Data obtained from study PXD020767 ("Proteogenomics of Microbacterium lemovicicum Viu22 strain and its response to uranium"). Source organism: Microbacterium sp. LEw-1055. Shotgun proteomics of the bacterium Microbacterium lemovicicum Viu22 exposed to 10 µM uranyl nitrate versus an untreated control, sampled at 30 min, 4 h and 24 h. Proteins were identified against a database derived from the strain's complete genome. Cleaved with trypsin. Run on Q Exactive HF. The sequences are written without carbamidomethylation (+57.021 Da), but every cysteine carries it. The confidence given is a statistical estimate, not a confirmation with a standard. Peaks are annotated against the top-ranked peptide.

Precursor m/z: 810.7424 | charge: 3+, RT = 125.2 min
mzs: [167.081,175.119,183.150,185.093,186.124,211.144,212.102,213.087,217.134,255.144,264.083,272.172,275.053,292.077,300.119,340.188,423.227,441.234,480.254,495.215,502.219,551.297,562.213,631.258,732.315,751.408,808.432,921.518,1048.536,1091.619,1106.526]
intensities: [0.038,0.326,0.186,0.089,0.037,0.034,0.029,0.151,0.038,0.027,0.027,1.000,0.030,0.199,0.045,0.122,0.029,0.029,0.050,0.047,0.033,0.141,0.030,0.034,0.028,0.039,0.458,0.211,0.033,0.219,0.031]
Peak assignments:
  175.119 y1 +R
  480.254 y4 +SFA
  551.297 y5 +A
  751.408 y7 +SL
  808.432 y8 +G
  921.518 y9 +I
  1091.619 y11 +GL
  292.077 b2 +MC
  502.219 b4 +PI
  631.258 b5 +E
  732.315 b6 +T
  264.083 a2
  183.150 internal PI-CO
  211.144 internal PI
  212.102 internal PN
  340.188 internal PIE
  441.234 internal PIET
Call: MCPIETPEGPNIGLIGSLASFAR (secure)
Modifications: only the fixed ones
Theoretical neutral mass: 2429.2083 Da
Intensity explained: 57%
Bond coverage: 11 of 22
From protein: DNA-directed RNA polymerase subunit beta (rpoB, A0A2T7WJE0)